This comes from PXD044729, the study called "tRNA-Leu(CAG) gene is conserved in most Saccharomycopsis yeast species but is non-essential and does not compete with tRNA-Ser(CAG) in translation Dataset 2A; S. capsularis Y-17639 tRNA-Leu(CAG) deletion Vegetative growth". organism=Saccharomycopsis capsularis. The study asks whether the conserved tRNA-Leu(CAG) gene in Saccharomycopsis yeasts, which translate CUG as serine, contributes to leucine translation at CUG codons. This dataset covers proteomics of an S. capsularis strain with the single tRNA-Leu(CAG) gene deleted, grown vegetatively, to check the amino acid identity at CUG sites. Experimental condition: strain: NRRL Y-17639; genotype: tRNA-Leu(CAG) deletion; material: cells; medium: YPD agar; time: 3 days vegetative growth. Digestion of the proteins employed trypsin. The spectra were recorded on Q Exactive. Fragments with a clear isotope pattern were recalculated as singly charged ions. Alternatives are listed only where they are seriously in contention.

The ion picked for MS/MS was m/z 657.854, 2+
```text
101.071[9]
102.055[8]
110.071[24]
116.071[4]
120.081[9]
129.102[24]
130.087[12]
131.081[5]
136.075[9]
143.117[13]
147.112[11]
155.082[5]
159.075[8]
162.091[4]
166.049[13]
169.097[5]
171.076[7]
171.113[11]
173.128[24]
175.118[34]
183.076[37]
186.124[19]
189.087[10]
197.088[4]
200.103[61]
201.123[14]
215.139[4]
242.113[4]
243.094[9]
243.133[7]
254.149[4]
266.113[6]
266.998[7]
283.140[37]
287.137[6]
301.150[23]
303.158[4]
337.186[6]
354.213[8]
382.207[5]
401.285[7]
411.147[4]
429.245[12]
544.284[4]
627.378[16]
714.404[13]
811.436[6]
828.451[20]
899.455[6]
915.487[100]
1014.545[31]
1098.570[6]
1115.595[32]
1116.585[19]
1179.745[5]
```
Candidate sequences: {"AQTVSNSPEIIR": "99%"}
Modified residues: none | Calculated mass: 1313.6939 Da | Intensity explained: 62% | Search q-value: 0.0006 | Source protein: Acetyl-CoA hydrolase (DASC09_051350, A0AAV5QSB4) | Residues: 347-358
Fragment matches:
```text
101.071[9] = imm(Q)
102.055[8] = imm(E)
110.071[24] = unassigned
116.071[4] = unassigned
120.081[9] = unassigned
129.102[24] = unassigned
130.087[12] = unassigned
131.081[5] = unassigned
136.075[9] = unassigned
143.117[13] = unassigned
147.112[11] = unassigned
155.082[5] = unassigned
159.075[8] = unassigned
162.091[4] = unassigned
166.049[13] = unassigned
169.097[5] = unassigned
171.076[7] = unassigned
171.113[11] = unassigned
173.128[24] = internal TV-28
175.118[34] = y1
183.076[37] = b2-17
186.124[19] = unassigned
189.087[10] = unassigned
197.088[4] = unassigned
200.103[61] = b2
201.123[14] = internal TV
215.139[4] = internal EI-28
242.113[4] = unassigned
243.094[9] = unassigned
243.133[7] = internal EI
254.149[4] = unassigned
266.113[6] = unassigned
266.998[7] = unassigned
283.140[37] = b3-18
287.137[6] = unassigned
301.150[23] = b3
303.158[4] = unassigned
337.186[6] = unassigned
354.213[8] = unassigned
382.207[5] = b4-18
401.285[7] = y3
411.147[4] = unassigned
429.245[12] = unassigned
544.284[4] = unassigned
627.378[16] = y5
714.404[13] = y6
811.436[6] = y7-17
828.451[20] = y7
899.455[6] = unassigned
915.487[100] = y8
1014.545[31] = y9
1098.570[6] = y10-17
1115.595[32] = y10
1116.585[19] = unassigned
1179.745[5] = unassigned
```